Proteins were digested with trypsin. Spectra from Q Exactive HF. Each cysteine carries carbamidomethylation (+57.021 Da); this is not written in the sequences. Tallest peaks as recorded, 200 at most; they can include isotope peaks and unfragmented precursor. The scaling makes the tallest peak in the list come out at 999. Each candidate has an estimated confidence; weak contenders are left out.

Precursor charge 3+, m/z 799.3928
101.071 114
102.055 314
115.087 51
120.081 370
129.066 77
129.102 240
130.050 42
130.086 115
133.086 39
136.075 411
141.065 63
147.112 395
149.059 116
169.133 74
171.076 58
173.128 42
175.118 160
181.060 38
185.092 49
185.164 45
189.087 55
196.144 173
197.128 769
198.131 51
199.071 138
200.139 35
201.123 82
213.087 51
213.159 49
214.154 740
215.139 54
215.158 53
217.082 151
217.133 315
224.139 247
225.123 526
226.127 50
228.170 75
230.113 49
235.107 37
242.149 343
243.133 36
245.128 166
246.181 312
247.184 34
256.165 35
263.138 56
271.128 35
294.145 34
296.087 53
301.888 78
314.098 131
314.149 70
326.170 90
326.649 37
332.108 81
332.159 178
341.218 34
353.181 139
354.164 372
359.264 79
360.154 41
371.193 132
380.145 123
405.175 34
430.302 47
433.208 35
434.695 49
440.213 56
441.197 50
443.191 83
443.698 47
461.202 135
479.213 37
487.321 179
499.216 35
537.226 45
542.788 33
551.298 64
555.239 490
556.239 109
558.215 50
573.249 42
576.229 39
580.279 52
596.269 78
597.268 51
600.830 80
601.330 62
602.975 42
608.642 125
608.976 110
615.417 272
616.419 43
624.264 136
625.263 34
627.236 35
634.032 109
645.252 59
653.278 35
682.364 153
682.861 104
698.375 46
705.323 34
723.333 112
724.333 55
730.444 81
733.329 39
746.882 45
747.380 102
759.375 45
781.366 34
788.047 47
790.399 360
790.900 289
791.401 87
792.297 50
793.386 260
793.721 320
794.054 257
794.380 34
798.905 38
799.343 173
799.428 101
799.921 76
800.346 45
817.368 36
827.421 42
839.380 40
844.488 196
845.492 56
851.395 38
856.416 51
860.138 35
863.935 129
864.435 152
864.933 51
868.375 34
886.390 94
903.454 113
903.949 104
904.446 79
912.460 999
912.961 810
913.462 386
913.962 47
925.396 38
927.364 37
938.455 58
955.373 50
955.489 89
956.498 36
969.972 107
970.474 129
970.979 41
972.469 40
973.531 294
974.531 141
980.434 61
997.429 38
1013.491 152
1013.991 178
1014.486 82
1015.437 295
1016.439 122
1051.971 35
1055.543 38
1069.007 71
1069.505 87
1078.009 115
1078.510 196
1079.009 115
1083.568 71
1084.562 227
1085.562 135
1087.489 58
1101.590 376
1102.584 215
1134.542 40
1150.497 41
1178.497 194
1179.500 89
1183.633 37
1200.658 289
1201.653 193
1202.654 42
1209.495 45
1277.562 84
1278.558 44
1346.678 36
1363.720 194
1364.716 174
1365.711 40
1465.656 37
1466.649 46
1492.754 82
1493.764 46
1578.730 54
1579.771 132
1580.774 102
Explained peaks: -
ID: unassigned
Measured neutral mass: 2395.157 Da